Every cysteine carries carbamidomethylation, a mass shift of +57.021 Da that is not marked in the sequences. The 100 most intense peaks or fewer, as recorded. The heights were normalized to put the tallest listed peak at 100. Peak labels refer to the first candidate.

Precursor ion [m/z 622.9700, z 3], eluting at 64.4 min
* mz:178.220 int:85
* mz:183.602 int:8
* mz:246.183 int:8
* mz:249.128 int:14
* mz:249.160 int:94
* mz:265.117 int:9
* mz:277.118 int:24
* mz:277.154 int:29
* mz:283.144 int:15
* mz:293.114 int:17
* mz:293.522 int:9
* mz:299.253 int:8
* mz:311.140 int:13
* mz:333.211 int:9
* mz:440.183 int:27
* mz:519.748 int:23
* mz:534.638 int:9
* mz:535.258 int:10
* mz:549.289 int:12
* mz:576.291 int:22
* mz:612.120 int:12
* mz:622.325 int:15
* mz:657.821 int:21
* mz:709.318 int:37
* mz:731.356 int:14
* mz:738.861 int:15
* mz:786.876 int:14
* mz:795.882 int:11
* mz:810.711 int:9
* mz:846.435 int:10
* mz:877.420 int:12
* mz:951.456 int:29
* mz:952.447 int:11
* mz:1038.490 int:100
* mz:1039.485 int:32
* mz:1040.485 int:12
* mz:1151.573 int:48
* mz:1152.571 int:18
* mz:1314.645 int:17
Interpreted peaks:
y2 +VK: 246.183
y3 +S: 333.211
y5 +SE: 549.289
y6 +C: 709.318
y7 +K(+114.04): 951.456
y8 +S: 1038.490
y8^2: 519.748
y9 +L: 1151.573
y9^2: 576.291
y10 +Y: 1314.645
y10^2: 657.821
y11^2 +F: 731.356
y12^2 +E: 795.882
b2 +LY: 277.154
y12-H2O^2: 786.876
b4-H2O: 535.258
a2: 249.160
internal YE-CO: 265.117
internal EF: 277.118
internal FY-CO: 283.144
internal YE: 293.114
internal FY: 311.140
internal YEF: 440.183
y8 13C: 1039.485
y8 13C2: 1040.485
y9 13C: 1152.571
Match: LYEFYLSK(+114.04)CSESVK, probability 99%
Chemical formula: C84H127N19O27S; Explained intensity: 75%; Bonds covered: 10 of 13; Organism: Homo sapiens

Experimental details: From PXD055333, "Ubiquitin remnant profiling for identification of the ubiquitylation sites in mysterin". The biological source of the sample is Homo sapiens. Experimental condition: strain: HEK293T; material: cells; genotype: mysterin RZ finger mutant (H4509A) overexpression; extract: K-ε-GG ubiquitin remnant peptide enrichment. Protease used: trypsin. MS instrument: Orbitrap Fusion Lumos | fragmentation: HCD.